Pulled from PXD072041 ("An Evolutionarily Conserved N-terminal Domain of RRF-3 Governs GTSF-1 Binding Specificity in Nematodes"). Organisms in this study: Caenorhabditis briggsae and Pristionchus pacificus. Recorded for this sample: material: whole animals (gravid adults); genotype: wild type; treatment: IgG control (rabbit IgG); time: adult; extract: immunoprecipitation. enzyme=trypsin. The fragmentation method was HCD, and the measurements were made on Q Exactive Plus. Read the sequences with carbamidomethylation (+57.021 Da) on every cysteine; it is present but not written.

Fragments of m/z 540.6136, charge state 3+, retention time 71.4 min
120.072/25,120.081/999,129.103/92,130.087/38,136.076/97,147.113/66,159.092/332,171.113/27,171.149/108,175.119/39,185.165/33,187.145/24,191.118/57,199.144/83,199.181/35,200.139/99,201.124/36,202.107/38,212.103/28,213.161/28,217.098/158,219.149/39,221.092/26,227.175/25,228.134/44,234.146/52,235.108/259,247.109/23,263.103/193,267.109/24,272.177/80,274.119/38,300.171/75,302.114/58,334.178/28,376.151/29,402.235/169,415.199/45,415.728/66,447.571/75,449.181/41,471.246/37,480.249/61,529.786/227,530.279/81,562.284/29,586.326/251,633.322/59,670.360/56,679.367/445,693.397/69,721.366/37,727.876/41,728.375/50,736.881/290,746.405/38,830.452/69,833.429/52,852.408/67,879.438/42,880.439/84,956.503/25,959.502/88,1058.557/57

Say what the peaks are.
{"y1": 147.11, "y2": 234.15, "y4": 402.24, "y6": 693.40, "y7": 830.45, "y7(2+)": 415.73, "y8": 959.50, "y8(2+)": 480.25, "y9": 1058.56, "y9(2+)": 529.79, "y10(2+)": 586.33, "y11(2+)": 679.37, "y12(2+)": 736.88, "b2": 263.10, "b3": 449.18, "y1-H2O": 129.10, "y1-NH3": 130.09, "y8-H2O(2+)": 471.25, "y11-H2O(2+)": 670.36, "y12-H2O(2+)": 727.88, "y12-NH3(2+)": 728.38, "a2": 235.11, "int. LV-CO": 185.17, "int. LV": 213.16, "int. EH": 267.11, "int. WL-CO": 272.18, "int. DW-CO": 274.12, "int. WL": 300.17, "int. DW": 302.11, "int. DWL": 415.20, "F immonium": 120.08, "Y immonium": 136.08, "W immonium": 159.09}

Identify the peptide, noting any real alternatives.
FDWLVEHYKPASK, probability 0.99

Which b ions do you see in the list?
b2 and b3.

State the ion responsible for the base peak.
The peak at m/z 120.081 comes from F immonium, that is, the immonium ion of phenylalanine.

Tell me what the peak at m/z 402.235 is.
The annotation at m/z 402.235 is y4, which stands for the last 4 residues (PASK), charge 1+.